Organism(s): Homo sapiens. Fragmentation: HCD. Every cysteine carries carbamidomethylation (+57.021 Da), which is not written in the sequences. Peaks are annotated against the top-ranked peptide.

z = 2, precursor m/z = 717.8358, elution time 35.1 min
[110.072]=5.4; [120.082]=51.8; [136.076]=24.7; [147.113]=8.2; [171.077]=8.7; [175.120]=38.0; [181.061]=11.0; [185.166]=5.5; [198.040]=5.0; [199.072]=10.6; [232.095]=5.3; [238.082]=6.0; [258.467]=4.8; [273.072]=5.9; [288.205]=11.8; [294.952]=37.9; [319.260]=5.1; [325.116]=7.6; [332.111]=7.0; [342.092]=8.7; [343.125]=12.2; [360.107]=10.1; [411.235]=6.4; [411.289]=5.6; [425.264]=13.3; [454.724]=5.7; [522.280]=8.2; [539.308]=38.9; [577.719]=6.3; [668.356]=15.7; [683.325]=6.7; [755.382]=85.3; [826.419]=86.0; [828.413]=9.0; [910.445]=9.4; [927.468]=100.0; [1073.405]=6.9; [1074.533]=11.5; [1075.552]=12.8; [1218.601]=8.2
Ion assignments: y(8)+ (927.468); y(7)+ (826.419); y(6)+ (755.382); F immonium (120.082); y(4)+ (539.308); y(1)+ (175.120); y(5)+ (668.356); y(3)+ (425.264); b(4)-H2O+ (343.125); y(2)+ (288.205); y(9)+ (1074.533); b(2)-H2O+ (199.072); y(8)-NH3+ (910.445); y(11)+ (1218.601); y(4)-NH3+ (522.280); H immonium (110.072); internal SGS (232.095)
Proposed sequence: ESGSFTASENHLR (prob. 99%)
PTMs: none; Theoretical neutral mass: 1433.6535 Da; Backbone bonds with an ion: 10 of 12; Precursor neutral mass: 1433.657 Da